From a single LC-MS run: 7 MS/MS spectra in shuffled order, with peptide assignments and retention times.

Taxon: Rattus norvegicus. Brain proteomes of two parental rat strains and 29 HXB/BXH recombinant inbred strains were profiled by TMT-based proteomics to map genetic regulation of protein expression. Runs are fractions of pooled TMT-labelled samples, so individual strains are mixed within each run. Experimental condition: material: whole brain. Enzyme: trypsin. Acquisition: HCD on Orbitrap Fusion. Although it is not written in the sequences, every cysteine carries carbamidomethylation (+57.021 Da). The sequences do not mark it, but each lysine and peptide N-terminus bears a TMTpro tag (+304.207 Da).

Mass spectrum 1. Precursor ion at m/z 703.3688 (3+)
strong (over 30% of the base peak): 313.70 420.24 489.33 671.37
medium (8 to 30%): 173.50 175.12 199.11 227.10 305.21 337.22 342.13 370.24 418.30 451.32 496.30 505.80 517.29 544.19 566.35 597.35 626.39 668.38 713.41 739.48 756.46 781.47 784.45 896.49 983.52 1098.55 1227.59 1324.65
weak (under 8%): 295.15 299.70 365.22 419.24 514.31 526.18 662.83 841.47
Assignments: 175.12 is y1, 496.30 is y4, 597.35 is y5, 668.38 is y6, 781.47 is y7, 896.49 is y8, 983.52 is y9, 1098.55 is y10, 1227.59 is y11, 1324.65 is y12, 662.83 is y12++, 420.24 is b1, 517.29 is b2, 671.37 is b4, 784.45 is b5, 295.15 is y2-NH3, 756.46 is a5, 199.11 is PE-CO internal, 227.10 is PE internal, 342.13 is PED internal, 365.22 is PPGL internal, 544.19 is PEDSD internal, 305.21 is intact tag
Top candidate: DPPGLPEDSDLATALHR, probability 99%
RT: 66.6 min

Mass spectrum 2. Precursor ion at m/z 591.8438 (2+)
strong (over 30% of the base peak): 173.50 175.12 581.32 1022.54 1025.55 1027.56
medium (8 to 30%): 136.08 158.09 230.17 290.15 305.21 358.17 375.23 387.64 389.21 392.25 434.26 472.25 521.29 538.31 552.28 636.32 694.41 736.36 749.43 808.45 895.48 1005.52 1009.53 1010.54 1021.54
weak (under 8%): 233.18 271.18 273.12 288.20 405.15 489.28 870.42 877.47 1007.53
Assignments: 175.12 is y1, 288.20 is y2, 375.23 is y3, 489.28 is y4, 749.43 is y6, 434.26 is b1, 581.32 is b2, 694.41 is b3, 808.45 is b4, 895.48 is b5, 158.09 is y1-NH3, 271.18 is y2-NH3, 472.25 is y4-NH3, 877.47 is b5-H2O, 305.21 is intact tag
Top candidate: EFINSLR, probability 99%
RT: 54.6 min

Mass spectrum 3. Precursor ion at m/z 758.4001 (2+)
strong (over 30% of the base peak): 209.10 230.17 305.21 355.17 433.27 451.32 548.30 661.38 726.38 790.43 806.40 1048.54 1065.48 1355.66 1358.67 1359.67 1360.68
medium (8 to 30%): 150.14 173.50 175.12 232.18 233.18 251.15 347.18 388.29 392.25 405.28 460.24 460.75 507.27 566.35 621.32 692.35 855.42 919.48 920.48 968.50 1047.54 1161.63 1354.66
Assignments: 451.32 is y1, 566.35 is y2, 726.38 is y3, 855.42 is y4, 968.50 is y5, 433.27 is b1, 548.30 is b2, 661.38 is b3, 790.43 is b4, 1065.48 is b6, 405.28 is a1, 305.21 is intact tag
Top candidate: QDLECDK, probability 99%
RT: 26.7 min

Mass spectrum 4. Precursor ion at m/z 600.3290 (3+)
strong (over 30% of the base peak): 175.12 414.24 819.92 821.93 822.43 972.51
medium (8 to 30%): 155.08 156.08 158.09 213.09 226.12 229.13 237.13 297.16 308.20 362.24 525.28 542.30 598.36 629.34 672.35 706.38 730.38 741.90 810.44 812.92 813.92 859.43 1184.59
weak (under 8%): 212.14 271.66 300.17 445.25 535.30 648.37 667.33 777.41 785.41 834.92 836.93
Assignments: 175.12 is y1, 445.25 is y5, 542.30 is y6, 271.66 is y6++, 629.34 is y7, 730.38 is y8, 859.43 is y9, 972.51 is y10, 1184.59 is y12, 362.24 is b1, 308.20 is b3++, 414.24 is b5++, 535.30 is b7++, 706.38 is b11++, 741.90 is b12++, 777.41 is b13++, 158.09 is y1-NH3, 229.13 is y2-NH3, 300.17 is y3-NH3, 525.28 is y6-NH3, 598.36 is b3-NH3, 810.44 is b5-NH3, 155.08 is PG internal, 213.09 is PD internal, 226.12 is PGA internal, 297.16 is PGAA internal
Top candidate: GPRPDLETSPGAAAR, probability 99%
RT: 24.2 min

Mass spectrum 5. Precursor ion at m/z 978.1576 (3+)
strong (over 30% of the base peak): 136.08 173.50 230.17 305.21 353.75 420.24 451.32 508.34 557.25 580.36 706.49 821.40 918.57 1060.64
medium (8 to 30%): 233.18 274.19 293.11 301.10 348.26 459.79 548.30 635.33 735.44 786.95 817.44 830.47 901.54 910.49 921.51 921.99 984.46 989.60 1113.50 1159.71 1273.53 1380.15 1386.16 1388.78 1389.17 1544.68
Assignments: 451.32 is y1, 706.49 is y3, 353.75 is y3++, 918.57 is y5, 459.79 is y5++, 989.60 is y6, 1060.64 is y7, 1159.71 is y8, 580.36 is y8++, 1388.78 is y10, 786.95 is y12++, 830.47 is y13++, 910.49 is y14++, 420.24 is b1, 548.30 is b2, 635.33 is b3, 821.40 is b5, 984.46 is b6, 1113.50 is b7, 1273.53 is b8, 1544.68 is b11, 901.54 is y5-NH3, 293.11 is EY internal, 136.08 is Imm-Y, 305.21 is intact tag
Top candidate: DQSGEYECSALNDVAAPDVRK, probability 99%
RT: 58.4 min

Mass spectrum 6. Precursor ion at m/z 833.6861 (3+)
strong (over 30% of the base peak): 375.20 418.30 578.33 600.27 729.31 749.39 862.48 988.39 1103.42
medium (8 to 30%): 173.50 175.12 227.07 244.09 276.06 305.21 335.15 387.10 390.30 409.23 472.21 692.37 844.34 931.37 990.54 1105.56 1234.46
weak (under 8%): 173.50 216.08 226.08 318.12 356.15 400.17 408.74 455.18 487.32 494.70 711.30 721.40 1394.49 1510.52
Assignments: 175.12 is y1, 335.15 is y2, 472.21 is y3, 600.27 is y5, 729.31 is y6, 844.34 is y7, 931.37 is y8, 988.39 is y9, 494.70 is y9++, 1103.42 is y10, 1234.46 is y11, 1394.49 is y12, 418.30 is b1, 578.33 is b2, 692.37 is b3, 749.39 is b4, 862.48 is b5, 990.54 is b6, 1105.56 is b7, 318.12 is y2-NH3, 455.18 is y3-NH3, 711.30 is y6-H2O, 356.15 is y6-H2O++, 390.30 is a1, 721.40 is a4, 244.09 is QD internal, 276.06 is DC internal, 305.21 is intact tag
Top candidate: LCNGIQDCMDGSDEGAHCR, probability 99%
RT: 39.6 min

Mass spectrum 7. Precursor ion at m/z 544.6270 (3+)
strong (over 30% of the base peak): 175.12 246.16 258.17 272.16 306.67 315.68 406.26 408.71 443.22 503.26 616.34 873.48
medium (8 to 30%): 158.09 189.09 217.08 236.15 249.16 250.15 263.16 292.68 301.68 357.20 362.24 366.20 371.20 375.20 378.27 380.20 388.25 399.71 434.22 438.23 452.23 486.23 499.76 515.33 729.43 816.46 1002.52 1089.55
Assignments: 175.12 is y1, 246.16 is y2, 375.20 is y3, 503.26 is y4, 616.34 is y5, 729.43 is y6, 816.46 is y7, 873.48 is y8, 1002.52 is y9, 1089.55 is y10, 406.26 is b1, 272.16 is b2++, 315.68 is b3++, 380.20 is b4++, 408.71 is b5++, 452.23 is b6++, 158.09 is y1-NH3, 486.23 is y4-NH3, 263.16 is b2-H2O++, 306.67 is b3-H2O++, 371.20 is b4-H2O++, 399.71 is b5-H2O++, 443.22 is b6-H2O++, 499.76 is b7-H2O++, 378.27 is a1, 515.33 is a2, 189.09 is SE-CO internal, 217.08 is SE internal
Top candidate: THSEGSLLQEAR, probability 99%
RT: 26.6 min